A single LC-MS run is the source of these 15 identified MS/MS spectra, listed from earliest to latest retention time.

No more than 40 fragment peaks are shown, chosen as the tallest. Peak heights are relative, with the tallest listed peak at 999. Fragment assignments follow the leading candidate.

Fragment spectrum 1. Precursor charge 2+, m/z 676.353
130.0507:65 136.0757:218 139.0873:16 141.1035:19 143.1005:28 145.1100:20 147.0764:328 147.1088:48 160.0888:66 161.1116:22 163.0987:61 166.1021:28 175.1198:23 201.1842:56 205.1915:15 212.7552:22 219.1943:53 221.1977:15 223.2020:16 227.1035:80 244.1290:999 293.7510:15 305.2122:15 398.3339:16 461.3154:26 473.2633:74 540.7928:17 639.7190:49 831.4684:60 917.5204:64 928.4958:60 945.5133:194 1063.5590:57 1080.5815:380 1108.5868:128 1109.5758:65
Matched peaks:
130.05,y(1)-NH3
136.08,Imm-Y
147.08,y(1)
227.10,y(2)-NH3
244.13,y(2)
305.21,tag ion
461.32,b(1)
473.26,b(5)++
831.47,b(4)
917.52,a(5)
928.50,b(5)-NH3
945.51,b(5)
1080.58,a(6)
1108.59,b(6)
Likeliest peptide: [iTRAQ8plex]-RQQNNYPQ - 99%
Elemental formula: C50[13C]7H90N19[15N]O18 | Calculated monoisotopic mass: 1350.6947 Da | Share of listed intensity explained: 79% | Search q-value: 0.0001

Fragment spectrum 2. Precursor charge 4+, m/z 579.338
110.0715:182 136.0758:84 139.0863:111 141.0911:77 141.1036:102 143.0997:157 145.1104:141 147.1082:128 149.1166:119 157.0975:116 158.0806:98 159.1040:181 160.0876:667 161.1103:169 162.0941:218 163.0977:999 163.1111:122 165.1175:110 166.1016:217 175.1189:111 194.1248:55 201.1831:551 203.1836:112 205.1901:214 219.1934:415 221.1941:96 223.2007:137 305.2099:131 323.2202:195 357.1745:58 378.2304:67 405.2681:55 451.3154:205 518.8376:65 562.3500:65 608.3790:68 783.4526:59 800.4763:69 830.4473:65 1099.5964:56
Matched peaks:
110.07,Imm-H
136.08,Imm-Y
305.21,tag ion
451.32,y(1)
562.35,y(2)-H2O
608.38,b(5)++
783.45,b(4)
830.45,y(4)
1099.60,y(7)
Likeliest peptide: [iTRAQ8plex]-RGQHK[iTRAQ8plex]PATSYEK[iTRAQ8plex] - 90%
Elemental formula: C81[13C]21H168N29[15N]3O28 | Calculated monoisotopic mass: 2313.3321 Da | Share of listed intensity explained: 13% | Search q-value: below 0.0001

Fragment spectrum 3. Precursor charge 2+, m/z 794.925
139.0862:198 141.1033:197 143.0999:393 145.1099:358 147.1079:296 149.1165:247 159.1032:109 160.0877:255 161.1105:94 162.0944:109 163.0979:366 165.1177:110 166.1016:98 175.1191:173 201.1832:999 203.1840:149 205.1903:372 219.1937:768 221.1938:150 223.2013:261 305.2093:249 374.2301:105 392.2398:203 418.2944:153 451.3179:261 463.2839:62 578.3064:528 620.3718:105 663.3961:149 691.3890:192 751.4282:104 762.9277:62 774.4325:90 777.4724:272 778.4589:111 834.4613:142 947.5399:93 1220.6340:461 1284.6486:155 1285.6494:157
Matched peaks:
305.21,tag ion
392.24,b(1)
451.32,y(1)
463.28,b(2)
578.31,b(3)
663.40,a(4)
691.39,b(4)
751.43,y(4)
762.93,precursor-CH4SO++
774.43,b(5)-CH4SO
834.46,y(5)-CH4SO
947.54,y(6)-CH4SO
Likeliest peptide: [iTRAQ8plex]-SADIM[Oxidation]GNEK[iTRAQ8plex] - 90%
Elemental formula: C52[13C]14H113N17[15N]2O23S | Calculated monoisotopic mass: 1587.8388 Da | Share of listed intensity explained: 23% | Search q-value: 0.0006

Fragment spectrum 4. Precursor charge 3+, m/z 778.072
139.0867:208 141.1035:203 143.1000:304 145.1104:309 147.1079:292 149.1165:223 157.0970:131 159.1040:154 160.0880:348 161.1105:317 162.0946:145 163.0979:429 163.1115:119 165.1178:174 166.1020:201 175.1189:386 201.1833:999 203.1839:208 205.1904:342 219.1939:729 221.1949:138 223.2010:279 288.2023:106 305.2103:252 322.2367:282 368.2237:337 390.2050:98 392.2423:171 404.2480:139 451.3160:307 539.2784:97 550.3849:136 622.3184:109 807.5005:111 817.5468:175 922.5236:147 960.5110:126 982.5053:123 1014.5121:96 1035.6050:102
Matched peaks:
175.12,y(1)
305.21,tag ion
392.24,b(1)
404.25,y(4)++
539.28,b(2)
807.50,y(4)
922.52,y(5)
1035.61,y(6)
Likeliest peptide: [iTRAQ8plex]-SM[Oxidation]AQASGDSAALDEAK[iTRAQ8plex]R - 90%
Elemental formula: C81[13C]14H162N28[15N]2O35S | Calculated monoisotopic mass: 2331.1950 Da | Share of listed intensity explained: 15% | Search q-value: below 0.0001

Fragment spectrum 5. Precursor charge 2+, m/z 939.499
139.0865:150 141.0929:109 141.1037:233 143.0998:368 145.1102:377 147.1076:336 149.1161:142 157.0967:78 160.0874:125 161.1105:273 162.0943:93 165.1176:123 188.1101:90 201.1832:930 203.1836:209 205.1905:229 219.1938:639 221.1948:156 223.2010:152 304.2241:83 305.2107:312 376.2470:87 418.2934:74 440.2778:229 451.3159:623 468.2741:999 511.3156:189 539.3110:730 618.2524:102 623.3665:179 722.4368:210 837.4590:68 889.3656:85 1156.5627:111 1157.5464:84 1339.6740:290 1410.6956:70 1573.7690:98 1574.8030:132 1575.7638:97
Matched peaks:
305.21,tag ion
440.28,a(1)
451.32,y(1)
468.27,b(1)
511.32,a(2)
539.31,b(2)
618.25,int(PGYNAD)
623.37,y(3)
722.44,y(4)
837.46,y(5)
1156.56,b(8)
1339.67,y(10)
Likeliest peptide: [iTRAQ8plex]-YAPGYNADVGDK[iTRAQ8plex] - 99%
Elemental formula: C70[13C]14H128N20[15N]2O26 | Calculated monoisotopic mass: 1876.9781 Da | Share of listed intensity explained: 42% | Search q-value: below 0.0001

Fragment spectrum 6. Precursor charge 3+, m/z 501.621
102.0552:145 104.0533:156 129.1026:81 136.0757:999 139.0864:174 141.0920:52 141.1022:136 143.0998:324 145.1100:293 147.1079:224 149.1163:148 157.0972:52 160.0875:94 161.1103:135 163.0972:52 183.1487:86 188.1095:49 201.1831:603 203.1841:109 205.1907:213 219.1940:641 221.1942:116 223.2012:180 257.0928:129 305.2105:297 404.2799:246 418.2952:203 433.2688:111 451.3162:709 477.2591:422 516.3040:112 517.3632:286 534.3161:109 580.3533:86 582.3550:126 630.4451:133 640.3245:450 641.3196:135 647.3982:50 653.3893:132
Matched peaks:
104.05,Imm-M
136.08,Imm-Y
305.21,tag ion
451.32,y(1)
477.26,b(2)
582.36,y(2)
640.32,b(3)
653.39,y(3)
Likeliest peptide: [iTRAQ8plex]-GDYPLAMK[iTRAQ8plex] - 98%
Elemental formula: C54[13C]14H111N15[15N]2O18S | Calculated monoisotopic mass: 1501.8424 Da | Share of listed intensity explained: 37% | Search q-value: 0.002

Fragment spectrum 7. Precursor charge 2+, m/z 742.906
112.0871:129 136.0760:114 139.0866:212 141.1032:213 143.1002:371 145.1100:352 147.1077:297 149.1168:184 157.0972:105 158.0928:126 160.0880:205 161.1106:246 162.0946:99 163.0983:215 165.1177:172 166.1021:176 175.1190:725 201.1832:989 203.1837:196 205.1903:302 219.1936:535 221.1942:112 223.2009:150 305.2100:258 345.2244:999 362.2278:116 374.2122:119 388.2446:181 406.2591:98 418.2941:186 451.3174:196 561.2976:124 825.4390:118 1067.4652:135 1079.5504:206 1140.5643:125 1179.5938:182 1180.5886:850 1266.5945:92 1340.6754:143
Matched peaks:
112.09,Imm-R-NH3
158.09,y(1)-NH3
175.12,y(1)
305.21,tag ion
345.22,y(3)
406.26,b(1)
561.30,y(5)
825.44,b(5)
1079.55,y(10)
Likeliest peptide: [iTRAQ8plex]-TGSFQVTDLGR - 99%
Elemental formula: C57[13C]7H105N18[15N]O21 | Calculated monoisotopic mass: 1483.7938 Da | Share of listed intensity explained: 27% | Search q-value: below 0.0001

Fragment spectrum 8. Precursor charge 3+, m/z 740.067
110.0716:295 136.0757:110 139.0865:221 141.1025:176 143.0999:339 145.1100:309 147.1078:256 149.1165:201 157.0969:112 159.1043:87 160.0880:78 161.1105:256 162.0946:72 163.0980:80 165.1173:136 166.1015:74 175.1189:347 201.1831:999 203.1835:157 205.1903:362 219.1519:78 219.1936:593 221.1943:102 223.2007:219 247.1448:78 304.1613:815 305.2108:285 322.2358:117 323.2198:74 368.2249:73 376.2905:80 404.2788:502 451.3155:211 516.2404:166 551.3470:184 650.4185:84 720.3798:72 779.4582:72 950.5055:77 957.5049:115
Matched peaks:
175.12,y(1)
304.16,y(2)
305.21,tag ion
376.29,a(1)
404.28,b(1)
516.24,y(4)
551.35,b(2)
650.42,b(3)
720.38,y(10)++
779.46,b(4)
Likeliest peptide: [iTRAQ8plex]-VFVEGFETGK[iTRAQ8plex]PDER - 99%
Elemental formula: C86[13C]14H156N24[15N]2O30 | Calculated monoisotopic mass: 2217.1891 Da | Share of listed intensity explained: 30% | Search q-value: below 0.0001

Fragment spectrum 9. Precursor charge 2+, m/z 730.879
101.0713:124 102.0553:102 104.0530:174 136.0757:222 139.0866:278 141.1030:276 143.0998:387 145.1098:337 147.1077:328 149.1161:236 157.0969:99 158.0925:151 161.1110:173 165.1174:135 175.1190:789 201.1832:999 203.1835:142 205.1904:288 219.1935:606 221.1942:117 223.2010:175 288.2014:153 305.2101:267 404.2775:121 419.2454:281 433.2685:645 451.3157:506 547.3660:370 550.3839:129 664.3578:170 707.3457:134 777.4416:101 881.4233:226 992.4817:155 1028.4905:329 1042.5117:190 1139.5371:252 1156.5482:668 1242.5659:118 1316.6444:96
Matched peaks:
101.07,Imm-Q
102.06,Imm-E
104.05,Imm-M
158.09,y(1)-NH3
175.12,y(1)
305.21,tag ion
419.25,y(3)
433.27,b(1)
664.36,b(3)-NH3
881.42,y(7)
1028.49,y(8)
1042.51,b(6)
Likeliest peptide: [iTRAQ8plex]-QFTTMELMR - 99%
Elemental formula: C56[13C]7H105N16[15N]O18S2 | Calculated monoisotopic mass: 1459.7470 Da | Share of listed intensity explained: 31% | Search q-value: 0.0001

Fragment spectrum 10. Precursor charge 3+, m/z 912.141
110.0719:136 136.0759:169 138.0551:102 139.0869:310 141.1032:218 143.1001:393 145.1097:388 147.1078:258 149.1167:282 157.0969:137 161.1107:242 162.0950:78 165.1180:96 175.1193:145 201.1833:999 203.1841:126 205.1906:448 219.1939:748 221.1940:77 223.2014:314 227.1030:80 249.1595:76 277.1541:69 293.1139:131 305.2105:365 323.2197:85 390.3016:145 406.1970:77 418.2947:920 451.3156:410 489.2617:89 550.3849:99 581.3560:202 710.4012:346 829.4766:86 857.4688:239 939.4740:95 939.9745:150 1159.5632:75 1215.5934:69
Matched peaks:
136.08,Imm-Y
305.21,tag ion
390.30,a(1)
418.29,b(1)
451.32,y(1)
550.38,y(2)
581.36,b(2)
710.40,b(3)
829.48,a(4)
857.47,b(4)
939.47,y(13)++
939.97,y(13)++ 13C
Likeliest peptide: [iTRAQ8plex]-IYEFPETDDEEENRLVK[iTRAQ8plex] - 90%
Elemental formula: C107[13C]14H188N28[15N]2O41 | Calculated monoisotopic mass: 2733.3959 Da | Share of listed intensity explained: 34% | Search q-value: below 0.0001

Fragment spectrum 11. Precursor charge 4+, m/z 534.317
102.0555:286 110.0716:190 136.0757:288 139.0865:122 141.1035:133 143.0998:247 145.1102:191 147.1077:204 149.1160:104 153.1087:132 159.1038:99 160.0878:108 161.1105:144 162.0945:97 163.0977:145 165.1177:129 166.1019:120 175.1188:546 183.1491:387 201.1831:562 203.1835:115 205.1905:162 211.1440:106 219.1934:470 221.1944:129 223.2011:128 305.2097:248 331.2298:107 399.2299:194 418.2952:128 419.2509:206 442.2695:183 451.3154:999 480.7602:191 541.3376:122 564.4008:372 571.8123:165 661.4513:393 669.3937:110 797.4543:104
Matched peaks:
102.06,Imm-E
110.07,Imm-H
136.08,Imm-Y
305.21,tag ion
331.23,y(3)++
399.23,b(4)++
442.27,b(1)
451.32,y(1)
480.76,b(5)++
541.34,b(2)
564.40,y(2)
571.81,b(7)-H2O++
661.45,y(3)
669.39,b(3)
797.45,b(4)
Likeliest peptide: [iTRAQ8plex]-HVQQYLSALEPLK[iTRAQ8plex] - 99%
Elemental formula: C84[13C]14H160N24[15N]2O26 | Calculated monoisotopic mass: 2133.2407 Da | Share of listed intensity explained: 45% | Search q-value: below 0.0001

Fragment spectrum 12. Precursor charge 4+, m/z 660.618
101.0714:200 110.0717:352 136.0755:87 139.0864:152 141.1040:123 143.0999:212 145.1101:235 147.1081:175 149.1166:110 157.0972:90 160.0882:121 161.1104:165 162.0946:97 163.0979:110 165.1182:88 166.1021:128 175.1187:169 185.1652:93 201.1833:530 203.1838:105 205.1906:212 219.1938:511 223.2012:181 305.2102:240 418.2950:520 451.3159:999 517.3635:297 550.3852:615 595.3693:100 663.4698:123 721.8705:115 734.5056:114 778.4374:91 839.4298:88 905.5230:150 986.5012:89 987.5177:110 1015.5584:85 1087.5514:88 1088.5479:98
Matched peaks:
101.07,Imm-Q
110.07,Imm-H
157.10,int(VG)
305.21,tag ion
418.30,b(1)
451.32,y(1)
517.36,b(2)
550.39,y(2)
663.47,y(3)
721.87,b(11)++
734.51,y(4)
905.52,b(6)
Likeliest peptide: [iTRAQ8plex]-IVSSVDVGHDEFSTQALVK[iTRAQ8plex] - 90%
Elemental formula: C103[13C]14H191N29[15N]2O37 | Calculated monoisotopic mass: 2638.4428 Da | Share of listed intensity explained: 47% | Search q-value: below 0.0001
Another precursor seems to contribute: [iTRAQ8plex]-LVM[Oxidation]NLTFEDIHAVR (3+), giving y(1) 175.12, y(5) 595.37, b(4) 778.44, y(7) 839.43, y(8) 986.50, y(9) 1087.55

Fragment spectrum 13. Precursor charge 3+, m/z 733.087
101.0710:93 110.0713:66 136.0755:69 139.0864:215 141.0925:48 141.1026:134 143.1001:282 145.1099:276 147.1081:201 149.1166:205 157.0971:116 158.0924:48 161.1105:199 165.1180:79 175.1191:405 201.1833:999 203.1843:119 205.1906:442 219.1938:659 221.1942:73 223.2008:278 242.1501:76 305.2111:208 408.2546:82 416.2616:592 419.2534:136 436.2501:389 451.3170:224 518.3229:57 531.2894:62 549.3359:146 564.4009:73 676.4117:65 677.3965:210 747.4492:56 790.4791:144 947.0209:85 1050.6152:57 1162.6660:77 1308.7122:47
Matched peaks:
101.07,Imm-Q
158.09,y(1)-NH3
175.12,y(1)
242.15,int(AGI)
305.21,tag ion
408.25,a(1)
416.26,y(4)
436.25,b(1)
531.29,y(5)
549.34,b(2)
677.40,b(3)
790.48,b(4)
947.02,b(12)-NH3++
1050.62,y(7)
1308.71,y(9)
Likeliest peptide: [iTRAQ8plex]-MLQLVEESK[iTRAQ8plex]DAGIR - 99%
Elemental formula: C81[13C]14H165N25[15N]2O29S | Calculated monoisotopic mass: 2196.2398 Da | Share of listed intensity explained: 34% | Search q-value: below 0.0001

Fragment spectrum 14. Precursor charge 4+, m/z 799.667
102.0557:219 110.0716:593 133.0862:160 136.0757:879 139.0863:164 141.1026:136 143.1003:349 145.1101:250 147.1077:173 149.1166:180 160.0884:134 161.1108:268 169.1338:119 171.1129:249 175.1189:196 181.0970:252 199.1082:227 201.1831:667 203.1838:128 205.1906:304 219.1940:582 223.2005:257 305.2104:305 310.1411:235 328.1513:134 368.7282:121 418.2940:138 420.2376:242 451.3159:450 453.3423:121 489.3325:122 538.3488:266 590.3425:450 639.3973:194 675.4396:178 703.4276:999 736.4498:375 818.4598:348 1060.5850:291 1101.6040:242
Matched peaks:
102.06,Imm-E
110.07,Imm-H
136.08,Imm-Y
171.11,int(LG)
181.10,int(PT-H2O)
199.11,int(PT)
305.21,tag ion
310.14,int(PTE-H2O)
328.15,int(PTE)
368.73,y(4)++
420.24,b(1)
451.32,y(1)
538.35,y(2)
590.34,b(3)
639.40,y(3)
703.43,b(4)
736.45,y(4)
1101.60,b(8)
Likeliest peptide: [iTRAQ8plex]-DLGLPTEAYISVEEIHDDGTPTSK[iTRAQ8plex] - 90%
Elemental formula: C126[13C]14H223N33[15N]2O49 | Calculated monoisotopic mass: 3194.6444 Da | Share of listed intensity explained: 55% | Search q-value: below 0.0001

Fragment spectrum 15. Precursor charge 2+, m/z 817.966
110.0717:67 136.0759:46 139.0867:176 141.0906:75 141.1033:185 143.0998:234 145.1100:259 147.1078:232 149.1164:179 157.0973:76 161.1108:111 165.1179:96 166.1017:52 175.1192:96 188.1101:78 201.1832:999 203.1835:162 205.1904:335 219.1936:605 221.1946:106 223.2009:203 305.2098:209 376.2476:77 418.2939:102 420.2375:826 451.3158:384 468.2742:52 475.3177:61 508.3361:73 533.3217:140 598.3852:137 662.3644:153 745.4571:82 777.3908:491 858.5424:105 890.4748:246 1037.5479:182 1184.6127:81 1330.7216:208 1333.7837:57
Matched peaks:
305.21,tag ion
420.24,b(1)
451.32,y(1)
533.32,b(2)
598.39,y(2)
662.36,b(3)
745.46,y(3)
777.39,b(4)
858.54,y(4)
890.47,b(5)
1037.55,b(6)
1184.61,b(7)
Likeliest peptide: [iTRAQ8plex]-DIEDLFFK[iTRAQ8plex] - 99%
Elemental formula: C63[13C]14H119N15[15N]2O21 | Calculated monoisotopic mass: 1633.9177 Da | Share of listed intensity explained: 38% | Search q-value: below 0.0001

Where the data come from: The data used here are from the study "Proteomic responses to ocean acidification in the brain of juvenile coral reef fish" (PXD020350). Biological source: Acanthochromis polyacanthus. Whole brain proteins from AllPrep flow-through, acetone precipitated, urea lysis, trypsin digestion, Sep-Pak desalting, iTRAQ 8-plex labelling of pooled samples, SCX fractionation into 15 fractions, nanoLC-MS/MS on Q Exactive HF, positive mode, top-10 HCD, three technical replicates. Sample details: material: whole brain; time: juvenile, 5 weeks old; extract: protein, tryptic peptides, SCX fractionated; mixed channels: control and elevated CO2 (short-term, long-term, inter-generational) for sensitive and tolerant parental phenotypes. The protease used was trypsin. Instrument for these spectra: Q Exactive HF.